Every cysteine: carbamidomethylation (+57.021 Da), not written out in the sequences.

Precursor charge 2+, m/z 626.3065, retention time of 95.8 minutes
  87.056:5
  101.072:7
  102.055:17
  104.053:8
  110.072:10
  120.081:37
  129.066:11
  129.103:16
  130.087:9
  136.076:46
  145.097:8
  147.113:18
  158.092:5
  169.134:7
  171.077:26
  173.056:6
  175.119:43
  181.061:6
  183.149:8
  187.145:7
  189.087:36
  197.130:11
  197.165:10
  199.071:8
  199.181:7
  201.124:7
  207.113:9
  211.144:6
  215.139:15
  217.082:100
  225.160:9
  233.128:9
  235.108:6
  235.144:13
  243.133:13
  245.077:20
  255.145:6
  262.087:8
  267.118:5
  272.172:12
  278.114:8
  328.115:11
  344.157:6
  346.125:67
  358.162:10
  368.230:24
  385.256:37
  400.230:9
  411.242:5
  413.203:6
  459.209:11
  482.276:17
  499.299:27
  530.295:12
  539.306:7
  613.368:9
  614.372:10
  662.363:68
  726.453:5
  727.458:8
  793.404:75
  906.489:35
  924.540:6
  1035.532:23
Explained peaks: 87.056 [imm N], 102.055 [imm E], 104.053 [imm M], 136.076 [imm Y], 158.092 [y1-17], 175.119 [y1], 183.149 [internal-PI-28], 189.087 [a2], 199.071 [b2-18], 211.144 [internal-PI], 215.139 [internal-EL-28], 217.082 [b2], 243.133 [internal-EL], 245.077 [internal-DE], 278.114 [internal-YN], 328.115 [b3-18], 346.125 [b3], 358.162 [internal-DEL], 368.230 [y3-17], 385.256 [y3], 459.209 [b4], 482.276 [y4-17], 499.299 [y4], 662.363 [y5], 793.404 [y6], 906.489 [y7], 1035.532 [y8]
Assignment: TDELMYNPIR
Match probability: 99%
Formula: C54H86N14O18S | Bonds covered: 7 of 9 | From protein: Glutathione peroxidase (gpx-5, Q93204) | Protein positions: 167-176

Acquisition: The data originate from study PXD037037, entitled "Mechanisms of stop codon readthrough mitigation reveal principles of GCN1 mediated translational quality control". The study's record names Caenorhabditis elegans and Homo sapiens. enzyme=trypsin. Recorded with HCD fragmentation (instrument: Q Exactive HF).